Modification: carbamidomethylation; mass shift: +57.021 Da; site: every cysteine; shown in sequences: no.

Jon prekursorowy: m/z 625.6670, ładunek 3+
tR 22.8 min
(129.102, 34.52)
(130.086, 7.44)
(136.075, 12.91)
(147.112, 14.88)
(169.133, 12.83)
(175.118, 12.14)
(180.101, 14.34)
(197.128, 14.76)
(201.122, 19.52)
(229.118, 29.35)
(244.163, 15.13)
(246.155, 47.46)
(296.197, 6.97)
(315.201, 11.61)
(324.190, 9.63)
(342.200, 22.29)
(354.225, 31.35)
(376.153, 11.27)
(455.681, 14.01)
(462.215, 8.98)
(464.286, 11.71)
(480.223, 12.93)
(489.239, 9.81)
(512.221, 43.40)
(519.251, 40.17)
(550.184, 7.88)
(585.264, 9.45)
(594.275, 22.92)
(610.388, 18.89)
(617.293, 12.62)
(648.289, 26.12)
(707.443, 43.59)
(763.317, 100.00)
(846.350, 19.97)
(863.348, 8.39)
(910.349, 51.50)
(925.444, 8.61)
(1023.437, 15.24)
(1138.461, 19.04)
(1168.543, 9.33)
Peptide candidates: {"VPVKENEENEPPVVAPK": "99%"}
Modifications: none
Intensity explained: 28%
Order taken from the database: V1-P2, K4-E10, P12-V14
Annotated peaks: y7 at 707.443, y1-H2O at 129.102, y7^2 at 354.225, y6 at 610.388, y2 at 244.163, y1 at 147.112, b2 at 197.128, a2 at 169.133, PPVVA internal at 464.286, y3 at 315.201, b10 at 1168.543, y1-NH3 at 130.086, b3 at 296.197

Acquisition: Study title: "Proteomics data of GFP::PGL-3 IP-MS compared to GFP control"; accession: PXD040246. The biological material was derived from Caenorhabditis elegans. Proteins were proteolysed with trypsin. These are HCD spectra acquired on Orbitrap Exploris 480.